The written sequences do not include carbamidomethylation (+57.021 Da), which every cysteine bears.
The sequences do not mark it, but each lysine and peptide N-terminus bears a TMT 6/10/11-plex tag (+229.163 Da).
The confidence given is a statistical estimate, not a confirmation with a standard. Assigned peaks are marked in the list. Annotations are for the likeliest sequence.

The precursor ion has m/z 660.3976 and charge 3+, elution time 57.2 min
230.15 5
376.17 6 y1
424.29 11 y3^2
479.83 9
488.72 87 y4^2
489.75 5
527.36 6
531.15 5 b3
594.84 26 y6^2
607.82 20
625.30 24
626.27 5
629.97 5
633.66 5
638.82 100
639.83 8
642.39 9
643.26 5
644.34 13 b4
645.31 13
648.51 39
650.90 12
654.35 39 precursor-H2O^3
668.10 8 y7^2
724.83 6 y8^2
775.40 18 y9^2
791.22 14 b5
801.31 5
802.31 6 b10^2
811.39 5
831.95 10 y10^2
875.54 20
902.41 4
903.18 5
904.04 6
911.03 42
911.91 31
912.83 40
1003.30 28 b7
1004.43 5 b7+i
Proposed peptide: SITLFPDENKK
Estimated confidence: near certain
Modified residues: only the fixed ones
Calculated monoisotopic mass: 1978.1708 Da
Precursor mass error: +0.1 ppm
Explained intensity: 40%
From protein: Ryanodine receptor 2 (Ryr2, E9Q401)
Species: Mus musculus
Measured neutral mass: 1978.171 Da
Residues the ladder does not order: P6-D7, N9-K10

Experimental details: Species: Mus musculus. Peptides were generated by digestion with trypsin. Fragmentation was done with CID. Low-resolution MS/MS; allow 0.5 m/z on fragment masses.